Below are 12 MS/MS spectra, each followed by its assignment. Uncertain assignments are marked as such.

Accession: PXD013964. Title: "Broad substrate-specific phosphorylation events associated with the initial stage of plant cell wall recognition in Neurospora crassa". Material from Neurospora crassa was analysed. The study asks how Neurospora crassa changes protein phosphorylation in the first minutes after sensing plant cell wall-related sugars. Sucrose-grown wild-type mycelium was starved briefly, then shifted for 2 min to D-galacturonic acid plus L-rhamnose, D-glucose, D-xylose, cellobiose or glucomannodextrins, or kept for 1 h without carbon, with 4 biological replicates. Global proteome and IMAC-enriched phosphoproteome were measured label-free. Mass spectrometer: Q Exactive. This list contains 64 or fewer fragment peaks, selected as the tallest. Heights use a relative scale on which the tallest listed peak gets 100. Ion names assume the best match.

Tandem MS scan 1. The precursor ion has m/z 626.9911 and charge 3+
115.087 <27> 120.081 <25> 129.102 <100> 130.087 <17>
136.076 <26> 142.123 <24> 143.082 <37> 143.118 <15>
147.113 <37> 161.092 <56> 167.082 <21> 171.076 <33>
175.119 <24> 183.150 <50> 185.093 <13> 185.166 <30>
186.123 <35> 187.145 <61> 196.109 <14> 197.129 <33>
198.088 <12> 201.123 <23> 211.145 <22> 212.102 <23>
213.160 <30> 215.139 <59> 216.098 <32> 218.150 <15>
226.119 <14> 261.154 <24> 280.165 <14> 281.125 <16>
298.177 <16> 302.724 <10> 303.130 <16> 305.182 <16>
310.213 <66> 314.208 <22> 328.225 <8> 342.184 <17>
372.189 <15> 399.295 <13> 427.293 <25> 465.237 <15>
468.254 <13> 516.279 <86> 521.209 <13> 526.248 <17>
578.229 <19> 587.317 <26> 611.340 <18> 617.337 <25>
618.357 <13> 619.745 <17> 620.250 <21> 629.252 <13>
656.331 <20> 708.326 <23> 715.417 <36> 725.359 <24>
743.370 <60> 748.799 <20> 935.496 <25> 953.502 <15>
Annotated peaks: y1-H2O 129.102; y1-NH3 130.087; y1 147.113; a2 187.145; b2-H2O 197.129; y2-NH3 201.123; b2 215.139; y2 218.150; internal SPL-H2O 280.165; internal SPL 298.177; internal TNS 303.130; y3 305.182; b3-H2O 310.213; internal TLV 314.208; b3 328.225; y8-H3PO4²⁺ 372.189; a4 399.295; b4 427.293; y5 516.279; y10²⁺ 526.248; y6 587.317; y7-H3PO4 656.331; y8-H3PO4 743.370; y10-H3PO4 953.502
Putative peptide: LTLVVTNSPLSS[+79.9663]APNSAK
Certainty: 85%
Could also be: LTLVVTNSPLS[+79.9663]SAPNSAK (15%)
The fragments leave the site open.

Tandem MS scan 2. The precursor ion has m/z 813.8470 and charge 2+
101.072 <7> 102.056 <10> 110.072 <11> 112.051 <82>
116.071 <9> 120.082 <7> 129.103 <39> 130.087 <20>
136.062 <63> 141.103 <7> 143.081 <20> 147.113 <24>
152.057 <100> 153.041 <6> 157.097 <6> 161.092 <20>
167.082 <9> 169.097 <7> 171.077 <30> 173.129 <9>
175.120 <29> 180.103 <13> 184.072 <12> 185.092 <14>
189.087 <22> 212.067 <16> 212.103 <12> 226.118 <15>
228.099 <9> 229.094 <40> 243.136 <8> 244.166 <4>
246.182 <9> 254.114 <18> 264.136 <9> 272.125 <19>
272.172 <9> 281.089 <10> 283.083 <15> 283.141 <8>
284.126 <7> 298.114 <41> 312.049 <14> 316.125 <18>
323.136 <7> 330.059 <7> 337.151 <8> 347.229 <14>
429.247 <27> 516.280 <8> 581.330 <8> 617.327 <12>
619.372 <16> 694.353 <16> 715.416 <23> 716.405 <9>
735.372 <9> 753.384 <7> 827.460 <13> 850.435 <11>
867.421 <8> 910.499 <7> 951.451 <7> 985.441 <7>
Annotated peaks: none made
Putative peptide: no reliable match

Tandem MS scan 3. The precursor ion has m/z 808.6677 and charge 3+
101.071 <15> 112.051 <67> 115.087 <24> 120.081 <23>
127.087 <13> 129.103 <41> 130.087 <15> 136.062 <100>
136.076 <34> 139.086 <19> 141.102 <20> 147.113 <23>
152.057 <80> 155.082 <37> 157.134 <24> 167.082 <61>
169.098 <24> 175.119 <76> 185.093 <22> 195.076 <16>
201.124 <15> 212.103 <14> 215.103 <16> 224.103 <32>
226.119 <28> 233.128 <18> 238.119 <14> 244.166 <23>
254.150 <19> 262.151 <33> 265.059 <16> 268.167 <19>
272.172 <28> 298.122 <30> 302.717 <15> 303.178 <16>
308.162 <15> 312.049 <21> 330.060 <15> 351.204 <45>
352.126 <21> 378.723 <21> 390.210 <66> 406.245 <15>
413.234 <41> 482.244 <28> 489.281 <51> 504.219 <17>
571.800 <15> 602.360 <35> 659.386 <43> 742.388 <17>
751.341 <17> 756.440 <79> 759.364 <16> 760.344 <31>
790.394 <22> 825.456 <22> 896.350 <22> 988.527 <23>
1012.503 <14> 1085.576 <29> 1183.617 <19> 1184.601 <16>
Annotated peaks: none made
Putative peptide: not identified

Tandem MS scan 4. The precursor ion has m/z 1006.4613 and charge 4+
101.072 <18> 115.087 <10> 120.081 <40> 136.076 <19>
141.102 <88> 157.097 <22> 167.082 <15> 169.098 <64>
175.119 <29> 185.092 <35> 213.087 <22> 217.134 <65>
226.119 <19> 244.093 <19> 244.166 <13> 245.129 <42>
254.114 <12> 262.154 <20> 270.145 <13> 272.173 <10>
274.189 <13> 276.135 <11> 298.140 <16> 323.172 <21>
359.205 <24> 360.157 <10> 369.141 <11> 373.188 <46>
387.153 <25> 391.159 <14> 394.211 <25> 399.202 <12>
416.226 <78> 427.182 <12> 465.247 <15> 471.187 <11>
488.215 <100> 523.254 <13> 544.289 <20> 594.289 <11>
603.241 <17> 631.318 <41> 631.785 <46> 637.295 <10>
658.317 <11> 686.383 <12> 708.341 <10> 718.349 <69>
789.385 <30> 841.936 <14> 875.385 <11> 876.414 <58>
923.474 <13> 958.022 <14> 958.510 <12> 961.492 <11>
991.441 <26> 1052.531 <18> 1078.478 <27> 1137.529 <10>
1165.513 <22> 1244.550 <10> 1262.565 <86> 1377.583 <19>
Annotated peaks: none made
Putative peptide: no peptide assigned

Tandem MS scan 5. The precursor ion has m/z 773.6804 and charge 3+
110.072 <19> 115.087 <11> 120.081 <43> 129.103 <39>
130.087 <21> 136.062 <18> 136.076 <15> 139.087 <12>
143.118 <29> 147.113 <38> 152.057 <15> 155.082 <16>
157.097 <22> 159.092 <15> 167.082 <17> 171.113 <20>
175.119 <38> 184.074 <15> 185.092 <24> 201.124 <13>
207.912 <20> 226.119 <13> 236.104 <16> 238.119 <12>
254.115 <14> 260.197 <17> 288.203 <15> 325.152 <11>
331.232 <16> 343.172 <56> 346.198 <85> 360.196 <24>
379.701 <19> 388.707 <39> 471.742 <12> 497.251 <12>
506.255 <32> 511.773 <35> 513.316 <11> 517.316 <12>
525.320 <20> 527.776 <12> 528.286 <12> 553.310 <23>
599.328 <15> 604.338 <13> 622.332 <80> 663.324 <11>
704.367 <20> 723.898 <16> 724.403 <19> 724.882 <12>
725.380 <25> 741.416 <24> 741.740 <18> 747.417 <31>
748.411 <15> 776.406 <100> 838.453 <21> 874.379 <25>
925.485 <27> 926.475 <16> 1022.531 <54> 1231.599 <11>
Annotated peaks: none made
Putative peptide: unknown

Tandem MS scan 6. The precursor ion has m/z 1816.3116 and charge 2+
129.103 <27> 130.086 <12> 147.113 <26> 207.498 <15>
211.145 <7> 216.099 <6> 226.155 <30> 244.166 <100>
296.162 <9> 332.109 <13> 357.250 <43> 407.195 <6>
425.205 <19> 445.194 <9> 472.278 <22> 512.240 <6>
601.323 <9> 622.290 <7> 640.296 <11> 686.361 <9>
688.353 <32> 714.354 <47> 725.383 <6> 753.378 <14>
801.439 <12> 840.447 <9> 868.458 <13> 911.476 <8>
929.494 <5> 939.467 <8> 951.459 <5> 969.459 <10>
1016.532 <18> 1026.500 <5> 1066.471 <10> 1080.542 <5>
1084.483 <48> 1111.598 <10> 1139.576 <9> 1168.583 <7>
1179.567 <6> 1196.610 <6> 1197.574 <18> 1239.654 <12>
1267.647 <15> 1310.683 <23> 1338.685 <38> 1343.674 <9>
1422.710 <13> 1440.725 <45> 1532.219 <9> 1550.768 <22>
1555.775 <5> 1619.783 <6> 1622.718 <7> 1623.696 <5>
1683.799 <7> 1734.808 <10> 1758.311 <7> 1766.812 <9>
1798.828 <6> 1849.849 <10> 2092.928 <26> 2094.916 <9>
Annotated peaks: y1-H2O 129.103; y1-NH3 130.086; y1 147.113; internal LP 211.145; internal SQ 216.099; y2-H2O 226.155; y2 244.166; internal PPT 296.162; internal SED 332.109; y3 357.250; internal PPTE 425.205; internal LSED 445.194; y4 472.278; internal PPTES 512.240; y5 601.323; internal PPTESQ 640.296; a8 686.361; y6 688.353; b8 714.354; y7 801.439; y8-H2O 911.476; y8 929.494; b11 939.467; y9 1016.532; b12 1026.500; a13 1111.598; b13 1139.576; b14-NH3 1179.567; b14 1196.610; a15 1239.654; b15 1267.647; a16 1310.683; b16 1338.685; y12 1343.674; y13-H2O 1422.710; y13 1440.725; b18 1550.768; b19-H3PO4 1619.783; y15 1683.799; b20-H3PO4 1734.808; precursor-H3PO4²⁺ 1766.812; y16 1798.828; b21-H3PO4 1849.849; b23-H3PO4 2092.928
Putative peptide: GIGAGDSRPGASLGAAPDS[+79.9663]DDENPPTESQLSEDLPK isolated at M+1
Certainty: 99%

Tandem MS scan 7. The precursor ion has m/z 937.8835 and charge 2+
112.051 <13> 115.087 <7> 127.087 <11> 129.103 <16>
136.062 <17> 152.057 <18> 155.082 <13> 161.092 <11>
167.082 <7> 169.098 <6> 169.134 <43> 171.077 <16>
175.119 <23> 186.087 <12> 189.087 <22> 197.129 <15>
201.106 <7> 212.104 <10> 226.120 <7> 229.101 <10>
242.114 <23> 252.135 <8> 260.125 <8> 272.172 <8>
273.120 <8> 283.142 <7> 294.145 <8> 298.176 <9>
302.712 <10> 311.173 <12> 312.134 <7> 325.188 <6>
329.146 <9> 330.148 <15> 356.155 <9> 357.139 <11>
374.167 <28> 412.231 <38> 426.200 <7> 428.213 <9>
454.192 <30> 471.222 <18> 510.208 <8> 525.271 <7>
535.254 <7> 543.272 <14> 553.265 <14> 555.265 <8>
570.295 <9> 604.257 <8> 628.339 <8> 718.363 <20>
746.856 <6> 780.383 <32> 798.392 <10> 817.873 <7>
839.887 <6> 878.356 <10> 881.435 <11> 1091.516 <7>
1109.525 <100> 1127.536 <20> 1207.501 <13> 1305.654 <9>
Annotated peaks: a2 161.092; internal PA 169.098; internal PV-CO 169.134; b2-H2O 171.077; y1 175.119; internal AN 186.087; b2 189.087; internal PV 197.129; internal PM-CO 201.106; internal NP 212.104; internal PM 229.101; b3-H2O 242.114; b3 260.125; internal SAN 273.120; internal ANP 283.142; internal NPV 311.173; b4-H2O 356.155; b4-NH3 357.139; b4 374.167; y4-H3PO4 412.231; b5-NH3 454.192; b5 471.222; y4 510.208; y5-H3PO4 543.272; b6-NH3 553.265; internal PASMPA 555.265; b6 570.295; y11-H3PO4²⁺ 604.257; b8-H2O 780.383; b8 798.392; y8-H2O 878.356; b9-H3PO4 881.435; y11-H3PO4 1207.501
Putative peptide: TSANPVPMT[+79.9663]PASMPAS[+79.9663]R
Certainty: 70%
Could also be: TSANPVPMTPAS[+79.9663]MPAS[+79.9663]R (30%)
The fragments leave the site open.

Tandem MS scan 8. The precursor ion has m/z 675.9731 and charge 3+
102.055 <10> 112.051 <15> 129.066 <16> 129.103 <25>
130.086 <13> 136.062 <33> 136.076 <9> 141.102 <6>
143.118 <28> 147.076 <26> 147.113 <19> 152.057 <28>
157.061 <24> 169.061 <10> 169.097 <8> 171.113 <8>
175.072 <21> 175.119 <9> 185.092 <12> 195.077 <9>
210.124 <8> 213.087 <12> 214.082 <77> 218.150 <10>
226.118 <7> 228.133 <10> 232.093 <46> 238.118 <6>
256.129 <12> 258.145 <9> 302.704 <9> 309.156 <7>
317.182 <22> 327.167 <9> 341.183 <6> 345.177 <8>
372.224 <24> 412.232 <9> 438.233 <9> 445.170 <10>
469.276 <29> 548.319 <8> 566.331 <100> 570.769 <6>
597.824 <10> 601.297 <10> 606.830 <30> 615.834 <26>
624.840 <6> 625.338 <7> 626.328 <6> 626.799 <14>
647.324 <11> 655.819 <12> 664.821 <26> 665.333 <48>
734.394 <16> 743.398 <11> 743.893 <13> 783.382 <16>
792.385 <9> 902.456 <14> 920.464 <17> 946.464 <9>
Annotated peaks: none made
Putative peptide: no confident match

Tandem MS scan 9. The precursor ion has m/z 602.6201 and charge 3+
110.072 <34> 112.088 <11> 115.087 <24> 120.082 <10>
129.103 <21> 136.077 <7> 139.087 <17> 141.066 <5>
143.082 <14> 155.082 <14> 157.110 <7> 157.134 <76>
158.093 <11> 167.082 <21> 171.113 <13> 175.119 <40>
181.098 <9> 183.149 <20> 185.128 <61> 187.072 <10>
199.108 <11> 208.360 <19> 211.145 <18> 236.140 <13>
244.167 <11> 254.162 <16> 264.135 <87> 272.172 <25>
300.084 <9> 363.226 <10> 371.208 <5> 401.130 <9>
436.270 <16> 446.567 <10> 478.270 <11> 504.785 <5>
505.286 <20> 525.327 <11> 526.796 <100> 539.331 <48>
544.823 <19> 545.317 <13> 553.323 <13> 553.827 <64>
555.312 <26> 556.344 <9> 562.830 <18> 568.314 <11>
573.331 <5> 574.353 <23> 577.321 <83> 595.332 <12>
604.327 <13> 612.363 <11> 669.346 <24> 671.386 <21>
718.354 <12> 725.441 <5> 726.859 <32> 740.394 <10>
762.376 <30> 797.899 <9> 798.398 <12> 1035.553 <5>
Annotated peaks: R-NH3 immonium 112.088; internal AA-CO 115.087; internal AA 143.082; y1-H2O 157.110; a2 157.134; y1-NH3 158.093; internal TP-CO 171.113; y1 175.119; internal TP-H2O 181.098; b2 185.128; internal AD 187.072; internal TP 199.108; y2-H2O 254.162; y2 272.172; y6²⁺ 363.226; y8²⁺ 478.270; y4 525.327; y9²⁺ 526.796; y10-H2O²⁺ 568.314; y10²⁺ 577.321; y5-NH3 595.332; y5 612.363; y12-H3PO4²⁺ 669.346; y6 725.441; y13-H3PO4²⁺ 726.859; y14-H3PO4²⁺ 762.376; y15-H3PO4²⁺ 797.899; y15-H3PO4²⁺ isotope 798.398; y9-NH3 1035.553
Putative peptide: LAADS[+79.9663]DTPTELSPRPR
Certainty: 80%
Could also be: LAADSDT[+79.9663]PTELSPRPR (20%)
The fragments leave the site open.

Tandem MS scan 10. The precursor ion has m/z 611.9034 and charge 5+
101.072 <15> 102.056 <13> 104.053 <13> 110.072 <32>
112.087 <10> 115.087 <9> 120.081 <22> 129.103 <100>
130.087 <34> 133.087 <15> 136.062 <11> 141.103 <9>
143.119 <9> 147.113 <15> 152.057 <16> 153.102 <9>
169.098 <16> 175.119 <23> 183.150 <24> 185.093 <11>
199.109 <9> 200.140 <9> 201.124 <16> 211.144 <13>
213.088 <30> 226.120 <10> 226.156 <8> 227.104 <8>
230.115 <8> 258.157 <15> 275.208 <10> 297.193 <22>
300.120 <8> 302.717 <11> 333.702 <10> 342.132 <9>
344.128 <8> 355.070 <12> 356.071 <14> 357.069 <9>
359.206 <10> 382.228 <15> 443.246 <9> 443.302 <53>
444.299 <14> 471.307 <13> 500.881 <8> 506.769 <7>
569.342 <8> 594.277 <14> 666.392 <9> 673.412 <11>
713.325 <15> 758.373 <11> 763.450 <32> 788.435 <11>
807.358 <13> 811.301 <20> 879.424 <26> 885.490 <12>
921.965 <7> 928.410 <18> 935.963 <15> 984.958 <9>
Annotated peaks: none made
Putative peptide: no peptide assigned

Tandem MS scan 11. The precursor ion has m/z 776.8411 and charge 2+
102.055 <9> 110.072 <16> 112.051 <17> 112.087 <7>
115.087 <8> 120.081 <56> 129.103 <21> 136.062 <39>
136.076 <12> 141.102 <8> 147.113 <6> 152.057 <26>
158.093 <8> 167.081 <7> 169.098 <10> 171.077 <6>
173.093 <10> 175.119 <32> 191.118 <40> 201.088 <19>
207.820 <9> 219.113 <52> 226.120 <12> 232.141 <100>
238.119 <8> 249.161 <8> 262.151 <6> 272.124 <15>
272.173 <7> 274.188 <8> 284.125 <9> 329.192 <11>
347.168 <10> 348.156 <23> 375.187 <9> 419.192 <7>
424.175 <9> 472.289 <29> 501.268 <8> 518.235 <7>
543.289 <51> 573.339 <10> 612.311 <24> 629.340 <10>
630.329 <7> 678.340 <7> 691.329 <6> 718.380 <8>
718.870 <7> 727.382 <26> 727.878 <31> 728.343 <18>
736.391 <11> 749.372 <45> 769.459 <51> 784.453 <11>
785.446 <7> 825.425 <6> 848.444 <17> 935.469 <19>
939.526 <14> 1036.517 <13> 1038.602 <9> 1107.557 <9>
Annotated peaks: E immonium 102.055; H immonium 110.072; R-NH3 immonium 112.087; F immonium 120.081; y1-NH3 158.093; internal AT 173.093; y1 175.119; a2 191.118; internal AE 201.088; b2 219.113; y2 232.141; internal AEA 272.124; y3 347.168; b3 348.156; y7-H3PO4²⁺ 375.187; b4 419.192; y7²⁺ 424.175; y5 543.289; y6-H3PO4 612.311; y7-H3PO4 749.372; y8-H3PO4 848.444; y9-H3PO4 935.469; y10-H3PO4 1036.517; y11-H3PO4 1107.557
Putative peptide: FAEATSVHS[+79.9663]PVDGR
Certainty: 99%

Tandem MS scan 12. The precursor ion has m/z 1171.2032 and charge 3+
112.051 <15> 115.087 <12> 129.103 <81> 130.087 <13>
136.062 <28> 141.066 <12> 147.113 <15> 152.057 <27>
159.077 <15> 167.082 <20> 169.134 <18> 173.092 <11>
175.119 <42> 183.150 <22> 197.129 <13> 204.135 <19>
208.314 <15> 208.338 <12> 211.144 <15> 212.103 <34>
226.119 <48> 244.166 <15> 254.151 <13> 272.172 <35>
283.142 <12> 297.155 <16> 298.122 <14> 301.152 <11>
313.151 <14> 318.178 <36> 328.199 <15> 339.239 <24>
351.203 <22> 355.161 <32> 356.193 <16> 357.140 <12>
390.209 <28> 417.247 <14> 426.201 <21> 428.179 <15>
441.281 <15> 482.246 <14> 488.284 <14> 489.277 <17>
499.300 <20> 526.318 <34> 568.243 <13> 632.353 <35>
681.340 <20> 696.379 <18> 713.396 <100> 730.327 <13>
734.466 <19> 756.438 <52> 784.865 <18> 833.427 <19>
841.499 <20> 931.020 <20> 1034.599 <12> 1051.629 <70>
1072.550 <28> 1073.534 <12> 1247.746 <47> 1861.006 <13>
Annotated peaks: none made
Putative peptide: unassigned